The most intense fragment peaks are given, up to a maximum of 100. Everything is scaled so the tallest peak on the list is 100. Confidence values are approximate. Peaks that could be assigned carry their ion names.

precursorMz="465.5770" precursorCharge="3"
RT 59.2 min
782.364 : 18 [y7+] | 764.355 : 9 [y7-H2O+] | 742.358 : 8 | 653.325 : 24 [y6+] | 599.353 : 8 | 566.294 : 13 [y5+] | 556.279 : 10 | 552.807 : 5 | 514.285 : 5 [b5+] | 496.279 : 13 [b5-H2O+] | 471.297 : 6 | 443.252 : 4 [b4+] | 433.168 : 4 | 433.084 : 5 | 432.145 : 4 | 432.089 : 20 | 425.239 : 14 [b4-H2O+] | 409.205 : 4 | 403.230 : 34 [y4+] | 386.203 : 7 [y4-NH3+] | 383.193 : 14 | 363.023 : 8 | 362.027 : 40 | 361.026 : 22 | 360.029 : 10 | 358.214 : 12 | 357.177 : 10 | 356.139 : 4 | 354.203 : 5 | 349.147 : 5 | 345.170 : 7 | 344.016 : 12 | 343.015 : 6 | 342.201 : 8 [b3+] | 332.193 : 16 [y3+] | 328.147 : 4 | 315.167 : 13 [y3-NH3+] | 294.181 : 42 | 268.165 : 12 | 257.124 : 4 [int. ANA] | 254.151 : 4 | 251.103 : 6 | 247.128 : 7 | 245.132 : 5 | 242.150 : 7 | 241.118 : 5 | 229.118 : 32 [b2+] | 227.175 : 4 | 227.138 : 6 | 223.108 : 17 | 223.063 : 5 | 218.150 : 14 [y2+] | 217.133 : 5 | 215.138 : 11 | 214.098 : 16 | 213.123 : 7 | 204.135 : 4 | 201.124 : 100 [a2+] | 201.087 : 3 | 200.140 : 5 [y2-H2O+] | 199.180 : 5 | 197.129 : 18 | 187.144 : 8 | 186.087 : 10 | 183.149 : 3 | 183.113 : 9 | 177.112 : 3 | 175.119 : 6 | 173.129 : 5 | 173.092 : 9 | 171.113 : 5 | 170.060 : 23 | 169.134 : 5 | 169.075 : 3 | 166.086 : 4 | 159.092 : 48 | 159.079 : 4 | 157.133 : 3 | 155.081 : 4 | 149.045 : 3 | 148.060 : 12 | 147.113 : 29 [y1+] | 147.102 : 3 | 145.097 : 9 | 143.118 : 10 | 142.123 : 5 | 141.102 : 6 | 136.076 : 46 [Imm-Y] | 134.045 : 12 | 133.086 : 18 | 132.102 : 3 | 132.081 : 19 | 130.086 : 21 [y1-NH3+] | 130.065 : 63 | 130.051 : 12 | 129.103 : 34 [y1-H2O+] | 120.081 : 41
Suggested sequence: DLLTAVESYANAK
Conf.: 0.99
Chemical formula: C61H99N15O22 | Calculated monoisotopic mass: 1393.7089 Da | Matched intensity: 37% | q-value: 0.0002 | From protein: Kynurenine 3-monooxygenase (Kmo, Q91WN4) | Protein's organism: Mus musculus

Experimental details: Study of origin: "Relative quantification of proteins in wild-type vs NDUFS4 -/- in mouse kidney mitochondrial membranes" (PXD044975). Source organism: Mus musculus. The sample: material: kidney mitochondrial membranes; genotype: wild type; health: healthy; time: age 4-5 weeks. Digestion enzyme: trypsin. MS2 spectra: HCD, acquired on Q Exactive HF.